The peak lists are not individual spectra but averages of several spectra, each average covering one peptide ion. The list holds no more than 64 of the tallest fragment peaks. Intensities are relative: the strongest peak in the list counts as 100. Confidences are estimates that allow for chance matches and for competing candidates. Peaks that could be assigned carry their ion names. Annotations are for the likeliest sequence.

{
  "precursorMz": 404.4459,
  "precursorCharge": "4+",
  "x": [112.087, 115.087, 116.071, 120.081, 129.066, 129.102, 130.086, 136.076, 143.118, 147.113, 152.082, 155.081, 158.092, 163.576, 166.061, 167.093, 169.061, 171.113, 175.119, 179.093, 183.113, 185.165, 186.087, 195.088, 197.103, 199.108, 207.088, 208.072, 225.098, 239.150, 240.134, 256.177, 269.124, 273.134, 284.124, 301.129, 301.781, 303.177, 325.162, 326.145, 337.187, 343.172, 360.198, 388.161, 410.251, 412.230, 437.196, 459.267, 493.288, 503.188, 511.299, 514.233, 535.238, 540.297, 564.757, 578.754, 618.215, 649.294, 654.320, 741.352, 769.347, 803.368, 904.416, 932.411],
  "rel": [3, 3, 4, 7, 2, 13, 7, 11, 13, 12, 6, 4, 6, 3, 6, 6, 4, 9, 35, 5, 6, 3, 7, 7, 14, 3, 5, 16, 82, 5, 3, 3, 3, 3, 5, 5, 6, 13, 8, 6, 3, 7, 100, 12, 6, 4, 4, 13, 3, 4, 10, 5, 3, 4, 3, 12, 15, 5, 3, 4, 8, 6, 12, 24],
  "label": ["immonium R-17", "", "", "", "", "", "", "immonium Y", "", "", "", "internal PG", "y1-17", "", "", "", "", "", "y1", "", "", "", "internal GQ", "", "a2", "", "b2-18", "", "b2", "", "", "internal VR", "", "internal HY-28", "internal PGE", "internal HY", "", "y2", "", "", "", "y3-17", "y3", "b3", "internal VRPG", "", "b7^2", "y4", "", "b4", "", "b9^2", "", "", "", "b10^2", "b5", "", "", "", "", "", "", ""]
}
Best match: SHYDDVRPGEVGQR (confident, 99%)
Modified residues: none | Chemical formula: C67H103N23O24 | Monoisotopic mass: 1613.7546 Da | Matched intensity: 59% | Source protein: Large ribosomal subunit assembly factor BipA (bipA, P0DTT0) | Residues: 470-483

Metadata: Sample species: Escherichia coli. Note that fragmentation was by HCD.